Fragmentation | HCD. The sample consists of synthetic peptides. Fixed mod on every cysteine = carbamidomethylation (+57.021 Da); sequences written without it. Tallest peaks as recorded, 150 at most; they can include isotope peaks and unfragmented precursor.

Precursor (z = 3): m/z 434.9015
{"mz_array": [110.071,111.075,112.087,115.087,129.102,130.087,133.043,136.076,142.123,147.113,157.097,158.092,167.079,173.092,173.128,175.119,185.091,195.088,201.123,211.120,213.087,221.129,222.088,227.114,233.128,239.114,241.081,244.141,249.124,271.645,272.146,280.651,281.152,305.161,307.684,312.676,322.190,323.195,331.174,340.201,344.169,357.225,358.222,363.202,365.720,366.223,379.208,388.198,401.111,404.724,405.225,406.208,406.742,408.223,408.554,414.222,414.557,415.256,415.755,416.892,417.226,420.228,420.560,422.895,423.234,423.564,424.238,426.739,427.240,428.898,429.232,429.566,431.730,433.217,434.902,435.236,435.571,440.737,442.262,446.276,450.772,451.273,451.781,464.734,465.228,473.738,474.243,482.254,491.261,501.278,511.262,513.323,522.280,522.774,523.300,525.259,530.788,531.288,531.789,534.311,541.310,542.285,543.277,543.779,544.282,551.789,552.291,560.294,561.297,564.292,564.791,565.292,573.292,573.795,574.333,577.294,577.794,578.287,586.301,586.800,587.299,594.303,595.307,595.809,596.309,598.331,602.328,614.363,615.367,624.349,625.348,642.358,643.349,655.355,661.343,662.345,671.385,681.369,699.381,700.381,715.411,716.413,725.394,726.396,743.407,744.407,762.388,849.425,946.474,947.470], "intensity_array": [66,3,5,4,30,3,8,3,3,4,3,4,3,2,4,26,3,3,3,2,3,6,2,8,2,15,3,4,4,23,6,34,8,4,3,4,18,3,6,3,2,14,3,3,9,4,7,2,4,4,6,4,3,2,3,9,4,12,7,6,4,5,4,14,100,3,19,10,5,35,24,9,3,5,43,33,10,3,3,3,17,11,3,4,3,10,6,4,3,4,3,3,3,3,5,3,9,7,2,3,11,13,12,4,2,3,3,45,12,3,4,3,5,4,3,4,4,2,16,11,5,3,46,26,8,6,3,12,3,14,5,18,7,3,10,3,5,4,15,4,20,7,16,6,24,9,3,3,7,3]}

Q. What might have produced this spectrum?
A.
* LSRPSTTHTFR (0.99)

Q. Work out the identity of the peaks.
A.
110.071: Imm-H
111.075: Imm-H 13C
112.087: Imm-R-NH3
157.097: internal-PS-CO
158.092: y1-NH3
173.128: a2
175.119: y1
185.091: internal-PS
201.123: b2
211.120: internal-TH-CO
221.129: internal-TF-CO
239.114: internal-TH
244.141: internal-SR
249.124: internal-TF
271.645: y4-H2O^2
272.146: y4-H2O^2 13C
280.651: y4^2
281.152: y4^2 13C
305.161: y2-NH3
312.676: b6-H2O^2
322.190: y2
323.195: y2 13C
331.174: y5^2
340.201: b3-NH3
357.225: b3
363.202: b7-H2O^2
405.225: y3-H2O
406.208: y3-NH3
423.234: y3
424.238: y3 13C
428.898: prec-H2O^3
429.232: prec-H2O^3 13C
429.566: prec-H2O^3 13C2
431.730: b8-H2O^2
434.902: prec^3
435.236: prec^3 13C
435.571: prec^3 13C2
440.737: b8^2
464.734: y8-H2O^2
465.228: y8-NH3^2
473.738: y8^2
474.243: y8^2 13C
482.254: b9-H2O^2
491.261: b9^2
523.300: b5-H2O
541.310: b5
542.285: y4-H2O
551.789: y9^2
552.291: y9^2 13C
560.294: y4
561.297: y4 13C
564.791: b10^2
565.292: b10^2 13C
586.301: y10-H2O^2
586.800: y10-H2O^2 13C
587.299: y10-H2O^2 13C2
595.307: y10^2
595.809: y10^2 13C
596.309: y10^2 13C2
614.363: a6
615.367: a6 13C
624.349: b6-H2O
625.348: b6-H2O 13C
642.358: b6
661.343: y5
662.345: y5 13C
715.411: a7
716.413: a7 13C
725.394: b7-H2O
726.396: b7-H2O 13C
743.407: b7
744.407: b7 13C
762.388: y6
849.425: y7
946.474: y8
947.470: y8 13C